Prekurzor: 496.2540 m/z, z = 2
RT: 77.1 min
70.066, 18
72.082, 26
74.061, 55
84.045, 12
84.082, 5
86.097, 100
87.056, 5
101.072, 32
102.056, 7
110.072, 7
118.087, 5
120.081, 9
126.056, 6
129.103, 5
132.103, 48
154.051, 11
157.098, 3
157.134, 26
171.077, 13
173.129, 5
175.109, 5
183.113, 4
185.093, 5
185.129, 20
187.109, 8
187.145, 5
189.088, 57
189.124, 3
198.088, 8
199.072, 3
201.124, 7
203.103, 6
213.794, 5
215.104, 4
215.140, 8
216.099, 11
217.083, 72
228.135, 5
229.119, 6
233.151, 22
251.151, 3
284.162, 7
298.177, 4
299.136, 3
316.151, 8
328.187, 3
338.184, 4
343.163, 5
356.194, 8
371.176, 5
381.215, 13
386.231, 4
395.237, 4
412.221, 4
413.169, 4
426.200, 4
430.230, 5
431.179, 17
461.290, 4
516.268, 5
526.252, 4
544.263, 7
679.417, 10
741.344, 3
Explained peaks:
imm L/I 86.097
b2 217.083
a2 189.088
imm T 74.061
y1 132.103
imm V 72.082
y2 233.151
b4 431.179
imm E-H2O 84.045
int NT 216.099
int VD-CO 187.109
b3 316.151
y2-H2O 215.140
int NT-H2O 198.088
int EV-CO 201.124
imm E 102.056
b5 544.263
int EV 229.119
int TT 203.103
int IN 228.135
imm N 87.056
a5 516.268
y4-H2O 430.230
int TT-H2O 185.093
int DIN 343.163
int TT-CO 175.109
b4-H2O 413.169
b5-H2O 526.252
int VD 215.104
int VDI 328.187
b7-H2O 741.344
b2-H2O 199.072
Possible identities:
1. SEVDINTTL (high, 99%)
Monoisotopic mass: 990.4870 Da
Error: +6.5 ppm
Explained intensity: 68%
Bond coverage: 6 of 8
Organism: Homo sapiens

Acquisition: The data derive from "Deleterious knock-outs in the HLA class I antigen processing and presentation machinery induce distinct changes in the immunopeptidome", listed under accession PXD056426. Sample organism: Homo sapiens. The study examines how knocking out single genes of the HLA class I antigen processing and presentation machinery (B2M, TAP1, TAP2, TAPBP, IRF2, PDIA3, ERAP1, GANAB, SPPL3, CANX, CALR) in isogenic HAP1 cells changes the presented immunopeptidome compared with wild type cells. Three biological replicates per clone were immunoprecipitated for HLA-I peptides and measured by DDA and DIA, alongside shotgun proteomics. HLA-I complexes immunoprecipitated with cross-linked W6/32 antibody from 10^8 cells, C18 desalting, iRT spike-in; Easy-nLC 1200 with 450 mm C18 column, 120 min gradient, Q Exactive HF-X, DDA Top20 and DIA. Conditions of this sample: strain: HAP1; material: cultured cells; extract: HLA class I immunopeptides (W6/32 immunoprecipitation). Undigested sample; no protease applied. The peptide ions were fragmented by HCD.